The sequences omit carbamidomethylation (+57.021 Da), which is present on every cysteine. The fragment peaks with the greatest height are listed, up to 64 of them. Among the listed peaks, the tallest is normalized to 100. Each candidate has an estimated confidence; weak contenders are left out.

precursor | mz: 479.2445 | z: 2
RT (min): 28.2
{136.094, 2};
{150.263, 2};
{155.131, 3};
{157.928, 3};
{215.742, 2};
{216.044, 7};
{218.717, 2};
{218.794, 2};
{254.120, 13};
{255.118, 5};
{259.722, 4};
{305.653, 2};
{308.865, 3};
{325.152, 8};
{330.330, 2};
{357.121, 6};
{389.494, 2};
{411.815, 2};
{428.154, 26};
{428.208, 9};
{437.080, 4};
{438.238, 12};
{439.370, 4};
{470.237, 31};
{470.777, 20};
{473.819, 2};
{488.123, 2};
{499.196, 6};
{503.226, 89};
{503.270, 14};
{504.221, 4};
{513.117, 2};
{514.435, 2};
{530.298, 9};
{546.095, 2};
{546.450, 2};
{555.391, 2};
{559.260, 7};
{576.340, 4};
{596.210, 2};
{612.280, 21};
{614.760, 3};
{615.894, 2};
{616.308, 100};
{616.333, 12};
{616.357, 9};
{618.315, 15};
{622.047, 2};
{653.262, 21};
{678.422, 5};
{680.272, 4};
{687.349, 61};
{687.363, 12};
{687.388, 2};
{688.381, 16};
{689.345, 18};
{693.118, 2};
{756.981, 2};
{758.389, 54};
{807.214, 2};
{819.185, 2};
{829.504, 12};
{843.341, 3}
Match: QAAAIY[Phospho]LK
Est. probability: 99%
Also possible: none
Modified residues: phosphorylation on Y6
Chemical formula: C41H69N10O14P
Mass error: +1.3 ppm
Matched intensity: 54%
Cleavages seen: 4 of 7
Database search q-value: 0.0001
Neutral mass: 956.474 Da
Order not fixed by the main ion series: Q1-A2, Y6-K8
Annotation: 616.308 is y(4); 503.226 is y(3); 687.349 is y(5); 758.389 is y(6); 470.237 is precursor-H2O++; 438.238 is b(5)-NH3; 325.152 is b(4)-NH3; 216.044 is Y(ph) immonium; 499.196 is internal-AAIY[Phospho]; 357.121 is internal-IY[Phospho]; 680.272 is b(6)-H2O

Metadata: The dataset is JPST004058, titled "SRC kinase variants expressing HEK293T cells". Sample from Homo sapiens. Recorded for this sample: strain: HEK293T; material: cell lysate; extract: TiO2 phosphopeptide enrichment. Digestion: trypsin.